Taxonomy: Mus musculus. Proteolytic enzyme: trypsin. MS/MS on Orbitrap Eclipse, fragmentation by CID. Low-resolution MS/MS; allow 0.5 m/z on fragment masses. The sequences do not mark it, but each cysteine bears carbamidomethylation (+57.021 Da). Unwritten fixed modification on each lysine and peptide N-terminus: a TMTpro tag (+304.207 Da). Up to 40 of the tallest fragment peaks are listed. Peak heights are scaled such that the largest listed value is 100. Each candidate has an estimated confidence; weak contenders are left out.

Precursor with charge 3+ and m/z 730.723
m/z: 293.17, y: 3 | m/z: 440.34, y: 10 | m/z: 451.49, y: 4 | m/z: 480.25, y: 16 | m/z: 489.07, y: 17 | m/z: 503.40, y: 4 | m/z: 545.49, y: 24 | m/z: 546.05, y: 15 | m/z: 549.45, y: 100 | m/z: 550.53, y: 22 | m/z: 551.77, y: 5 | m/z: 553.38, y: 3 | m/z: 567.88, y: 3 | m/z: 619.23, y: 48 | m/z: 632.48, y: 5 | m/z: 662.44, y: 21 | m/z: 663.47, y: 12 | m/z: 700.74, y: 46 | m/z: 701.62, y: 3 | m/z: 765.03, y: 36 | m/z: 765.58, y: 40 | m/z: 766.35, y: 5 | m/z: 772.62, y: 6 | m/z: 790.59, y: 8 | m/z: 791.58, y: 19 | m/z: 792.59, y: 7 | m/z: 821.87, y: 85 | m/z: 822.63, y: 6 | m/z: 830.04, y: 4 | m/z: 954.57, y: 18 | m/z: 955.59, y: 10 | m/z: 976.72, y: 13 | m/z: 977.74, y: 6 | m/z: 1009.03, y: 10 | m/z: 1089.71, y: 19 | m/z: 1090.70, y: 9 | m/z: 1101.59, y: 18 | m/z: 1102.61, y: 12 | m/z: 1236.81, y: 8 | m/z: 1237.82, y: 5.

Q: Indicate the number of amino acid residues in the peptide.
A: The peptide has 15 residues.

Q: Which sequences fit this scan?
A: VVEGTWIFYELPNYR
How sure: near certain, 99%

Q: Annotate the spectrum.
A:
  549.45 y4
  662.44 y5
  791.58 y6
  954.57 y7
  1101.59 y8
  503.40 b2
  632.48 b3
  790.59 b5
  976.72 b6
  489.07 b6++
  1089.71 b7
  545.49 b7++
  1236.81 b8
  619.23 b8++
  765.03 b10++
  821.87 b11++
  1009.03 b14++
  772.62 b5-H2O
  700.74 b9++ or y10++
  550.53 y4 isotope
  792.59 y6 isotope
  955.59 y7 isotope
  977.74 b6 isotope
  1090.70 b7 isotope
  1102.61 y8 isotope
  1237.82 b8 isotope

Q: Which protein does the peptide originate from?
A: Gamma-crystallin S (Crygs, O35486), residues 132 to 146.

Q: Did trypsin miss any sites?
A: Missed sites: 0.